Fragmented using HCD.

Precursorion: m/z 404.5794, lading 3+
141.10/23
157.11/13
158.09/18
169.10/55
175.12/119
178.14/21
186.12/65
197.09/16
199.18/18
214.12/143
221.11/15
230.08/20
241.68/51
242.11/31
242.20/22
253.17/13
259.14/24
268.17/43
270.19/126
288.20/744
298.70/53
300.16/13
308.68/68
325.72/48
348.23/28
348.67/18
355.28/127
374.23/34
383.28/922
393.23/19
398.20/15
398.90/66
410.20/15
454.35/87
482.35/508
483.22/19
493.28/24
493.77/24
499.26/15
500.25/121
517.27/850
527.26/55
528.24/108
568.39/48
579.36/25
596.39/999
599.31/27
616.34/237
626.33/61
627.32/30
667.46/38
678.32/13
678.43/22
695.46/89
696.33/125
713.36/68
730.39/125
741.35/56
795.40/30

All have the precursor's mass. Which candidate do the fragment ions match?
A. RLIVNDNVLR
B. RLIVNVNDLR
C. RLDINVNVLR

Chosen: B (RLIVNVNDLR).

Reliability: 99%
Ion assignments: 175.12 -> y1, 288.20 -> y2, 517.27 -> y4, 259.14 -> y4 2+, 616.34 -> y5, 308.68 -> y5 2+, 730.39 -> y6, 270.19 -> b2, 383.28 -> b3, 482.35 -> b4, 241.68 -> b4 2+, 596.39 -> b5, 298.70 -> b5 2+, 695.46 -> b6, 348.23 -> b6 2+, 157.11 -> y1-H2O, 158.09 -> y1-NH3, 499.26 -> y4-H2O, 500.25 -> y4-NH3, 599.31 -> y5-NH3, 300.16 -> y5-NH3 2+, 713.36 -> y6-NH3, 253.17 -> b2-NH3, 579.36 -> b5-NH3, 678.43 -> b6-NH3, 242.20 -> a2, 355.28 -> a3, 454.35 -> a4, 568.39 -> a5, 667.46 -> a6, 398.90 -> precursor-NH3 3+, 186.12 -> internal-VN-CO, 214.12 -> internal-VN, 230.08 -> internal-ND